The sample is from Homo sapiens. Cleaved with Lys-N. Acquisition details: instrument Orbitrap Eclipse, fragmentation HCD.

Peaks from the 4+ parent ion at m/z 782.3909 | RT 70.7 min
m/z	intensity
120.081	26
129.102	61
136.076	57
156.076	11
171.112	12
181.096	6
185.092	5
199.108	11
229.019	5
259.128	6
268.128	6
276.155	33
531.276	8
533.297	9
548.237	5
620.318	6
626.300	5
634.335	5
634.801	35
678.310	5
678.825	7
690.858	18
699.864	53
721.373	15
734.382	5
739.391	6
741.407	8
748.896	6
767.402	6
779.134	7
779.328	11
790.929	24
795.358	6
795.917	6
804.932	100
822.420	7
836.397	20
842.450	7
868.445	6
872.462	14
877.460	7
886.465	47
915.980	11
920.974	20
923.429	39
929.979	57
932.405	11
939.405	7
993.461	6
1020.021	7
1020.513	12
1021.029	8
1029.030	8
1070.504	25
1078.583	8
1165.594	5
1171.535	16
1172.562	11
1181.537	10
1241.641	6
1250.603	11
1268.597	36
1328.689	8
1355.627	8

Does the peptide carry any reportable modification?
The answer is no.

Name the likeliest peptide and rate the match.
KSDISPLTPRESSPLYSPTFSDSTSAVKE
Est. probability: 99%

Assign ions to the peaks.
276.155 y2; 533.297 y5; 634.335 y6; 721.373 y7; 836.397 y8; 923.429 y9; 1070.504 y10; 1171.535 y11; 1268.597 y12; 634.801 y12++; 1355.627 y13; 678.310 y13++; 531.276 b5; 741.407 b7; 842.450 b8; 699.864 b13++; 804.932 b15++; 886.465 b16++; 929.979 b17++; 620.318 b17+++; 1029.030 b19++; 259.128 y2-NH3; 199.108 b2-NH3; 1078.583 b10-NH3; 690.858 b13-H2O++; 739.391 b14-H2O++; 795.917 b15-H2O++; 877.460 b16-H2O++; 920.974 b17-H2O++; 1020.021 b19-H2O++; 1020.513 b19-NH3++; 171.112 internal-AV; 185.092 internal-SP; 548.237 internal-PTFSD; 120.081 imm. F; 136.076 imm. Y

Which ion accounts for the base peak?
The annotation at m/z 804.932 is b15++, which stands for the first 15 residues (KSDISPLTPRESSPL), charge 2+.

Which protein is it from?
Microtubule-associated protein 1B (MAP1B, P46821), residues 1781 to 1809.

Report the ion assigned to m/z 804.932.
Peak m/z 804.932 -> b15++: the first 15 residues (KSDISPLTPRESSPL), charge 2+.